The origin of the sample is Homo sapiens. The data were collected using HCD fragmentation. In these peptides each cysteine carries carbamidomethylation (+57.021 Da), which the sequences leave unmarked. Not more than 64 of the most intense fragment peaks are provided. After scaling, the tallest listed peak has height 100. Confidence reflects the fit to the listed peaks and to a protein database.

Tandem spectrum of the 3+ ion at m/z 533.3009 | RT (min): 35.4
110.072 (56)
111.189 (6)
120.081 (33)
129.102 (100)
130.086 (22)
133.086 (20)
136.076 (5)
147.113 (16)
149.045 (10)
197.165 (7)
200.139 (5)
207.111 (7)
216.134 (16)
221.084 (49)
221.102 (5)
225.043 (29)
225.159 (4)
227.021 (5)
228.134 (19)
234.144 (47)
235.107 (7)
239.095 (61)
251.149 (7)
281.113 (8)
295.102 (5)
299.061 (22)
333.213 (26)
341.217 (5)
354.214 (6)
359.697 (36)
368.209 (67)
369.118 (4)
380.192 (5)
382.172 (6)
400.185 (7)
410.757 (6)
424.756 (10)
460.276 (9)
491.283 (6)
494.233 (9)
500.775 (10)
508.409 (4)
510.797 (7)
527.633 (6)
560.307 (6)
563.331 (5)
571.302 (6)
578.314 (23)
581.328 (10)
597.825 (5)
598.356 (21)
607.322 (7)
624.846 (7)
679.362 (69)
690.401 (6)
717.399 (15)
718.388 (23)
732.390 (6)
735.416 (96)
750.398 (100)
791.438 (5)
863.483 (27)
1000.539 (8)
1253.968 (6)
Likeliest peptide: KLNLEHIATSSAVSK [very high, 99%]
Modifications: none
Intensity explained: 71%
Bonds covered: 10 of 14
Measured neutral mass: 1596.881 Da
Residues the ladder does not order: K1-E5
Fragment assignments:
- y1, 147.113
- y2, 234.144
- y3, 333.213
- y5, 491.283
- y6, 578.314
- y7, 679.362
- y8, 750.398
- y9, 863.483
- y10, 1000.539
- y10++, 500.775
- b5, 598.356
- b6, 735.416
- b6++, 368.209
- b7++, 424.756
- b8++, 460.276
- b9++, 510.797
- b11++, 597.825
- y1-H2O, 129.102
- y1-NH3, 130.086
- y2-H2O, 216.134
- y6-H2O, 560.307
- y8-H2O, 732.390
- b2-NH3, 225.159
- b5-NH3, 581.328
- b6-H2O, 717.399
- b6-NH3, 718.388
- b6-NH3++, 359.697
- int. LN-CO, 200.139
- int. LN, 228.134
- int. HI, 251.149
- int. LNL, 341.217
- int. LEH, 380.192
- int. NLEH, 494.233
- imm H, 110.072